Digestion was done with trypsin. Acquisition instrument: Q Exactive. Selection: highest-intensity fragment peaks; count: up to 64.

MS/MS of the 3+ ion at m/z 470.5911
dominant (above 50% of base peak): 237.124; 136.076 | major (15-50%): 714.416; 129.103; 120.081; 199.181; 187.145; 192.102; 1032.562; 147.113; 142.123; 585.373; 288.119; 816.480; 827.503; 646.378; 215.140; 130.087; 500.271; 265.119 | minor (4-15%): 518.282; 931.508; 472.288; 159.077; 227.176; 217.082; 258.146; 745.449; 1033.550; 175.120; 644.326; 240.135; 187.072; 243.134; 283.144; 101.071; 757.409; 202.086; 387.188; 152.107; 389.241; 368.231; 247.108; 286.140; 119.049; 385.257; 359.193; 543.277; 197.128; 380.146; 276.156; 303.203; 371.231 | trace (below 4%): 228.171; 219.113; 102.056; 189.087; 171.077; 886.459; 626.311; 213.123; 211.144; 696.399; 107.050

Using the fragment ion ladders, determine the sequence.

Precursor m/z = 470.5911, charge = 3+, neutral mass = 1408.751 Da.

y ions read from the C-terminal end; the starting point is water plus a proton (19.018):
y1 147.113: +128.095 = K
y2 276.156: +129.043 = E
y3 389.241: +113.085 = L/I
y4 518.282: +129.041 = E
y5 646.378: +128.096 = K
y6 745.449: +99.071 = V
y7 816.480: +71.031 = A
y8 931.508: +115.028 = D
y9 1032.562: +101.054 = T
Remainder from the last y ion to MH+: 377.20 = a stretch of undetermined residues

Combined: <377.20>TDAVKELEK. These steps give only the mass of each gap. L = Leu or Ile.

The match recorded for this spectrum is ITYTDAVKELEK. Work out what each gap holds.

The gap of 377.20 is ITY, calculated 377.195.
Peptide mass: 1408.745 Da (calculated).

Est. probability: 99%
Peaks accounted for:
147.113: y1 +K
276.156: y2 +E
389.241: y3 +L
518.282: y4 +E
646.378: y5 +K
745.449: y6 +V
816.480: y7 +A
931.508: y8 +D
1032.562: y9 +T
215.140: b2 +IT
129.103: y1-H2O
130.087: y1-NH3
258.146: y2-H2O
371.231: y3-H2O
500.271: y4-H2O
197.128: b2-H2O
187.145: a2
286.140: internal DAV
288.119: internal TDA
380.146: internal YTD
387.188: internal TDAV
102.056: Imm-E
136.076: Imm-Y
Probably co-isolated: ILEISPIR, 2+, precursor 470.80. Ions: y1 175.120, b2 227.176, y3 385.257, y4 472.288, y5 585.373, y6 714.416, y7 827.503